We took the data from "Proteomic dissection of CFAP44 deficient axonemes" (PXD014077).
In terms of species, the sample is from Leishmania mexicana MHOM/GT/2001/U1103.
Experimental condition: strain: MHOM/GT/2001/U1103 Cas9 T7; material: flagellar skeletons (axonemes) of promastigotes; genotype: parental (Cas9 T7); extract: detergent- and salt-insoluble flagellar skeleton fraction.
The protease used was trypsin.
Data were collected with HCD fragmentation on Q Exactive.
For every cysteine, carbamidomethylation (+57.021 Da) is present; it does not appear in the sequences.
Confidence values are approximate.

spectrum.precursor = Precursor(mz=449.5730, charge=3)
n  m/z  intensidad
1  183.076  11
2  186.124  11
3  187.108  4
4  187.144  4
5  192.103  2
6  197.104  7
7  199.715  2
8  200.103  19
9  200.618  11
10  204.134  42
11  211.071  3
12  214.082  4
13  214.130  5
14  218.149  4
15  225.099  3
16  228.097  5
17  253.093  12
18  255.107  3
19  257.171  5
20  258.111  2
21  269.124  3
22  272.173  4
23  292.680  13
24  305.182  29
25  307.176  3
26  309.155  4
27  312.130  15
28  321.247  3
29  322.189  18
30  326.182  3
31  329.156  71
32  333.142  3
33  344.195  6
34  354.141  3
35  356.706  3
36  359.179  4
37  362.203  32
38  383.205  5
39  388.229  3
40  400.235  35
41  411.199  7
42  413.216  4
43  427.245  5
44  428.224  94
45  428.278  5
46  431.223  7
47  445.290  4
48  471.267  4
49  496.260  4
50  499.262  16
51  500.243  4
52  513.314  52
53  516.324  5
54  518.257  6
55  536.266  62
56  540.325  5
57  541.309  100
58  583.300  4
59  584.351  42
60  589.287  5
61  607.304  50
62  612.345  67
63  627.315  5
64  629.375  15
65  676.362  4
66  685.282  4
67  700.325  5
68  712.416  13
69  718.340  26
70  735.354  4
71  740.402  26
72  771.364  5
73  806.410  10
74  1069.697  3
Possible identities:
- GRDVIAQASSGTGK: almost certain
Modifications: none | Elemental formula: C54H95N19O21 | Error: +1.6 ppm | Bond coverage: 10 of 13 | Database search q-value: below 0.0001 | Source protein: Probable eukaryotic initiation factor 4A (LMXM_28_1530, E9AZX3) | Residues: 54-67 | Observed mass: 1345.697 Da | Order taken from the database: G1-R2, G13-K14
Ions assigned:
* 186.124 = y2-H2O
* 187.108 = y2-NH3
* 197.104 = b2-NH3
* 200.103 = int(AQ)
* 204.134 = y2
* 214.130 = b2
* 305.182 = y3
* 312.130 = b3-NH3
* 329.156 = b3
* 333.142 = int(SSGT)
* 344.195 = y4-H2O
* 359.179 = y8-H2O++
* 362.203 = y4
* 411.199 = b4-NH3
* 428.224 = b4
* 431.223 = y5-H2O
* 513.314 = a5
* 518.257 = y6-H2O
* 536.266 = y6
* 541.309 = b5
* 584.351 = a6
* 589.287 = y7-H2O
* 607.304 = y7
* 612.345 = b6
* 718.340 = y8-NH3
* 740.402 = b7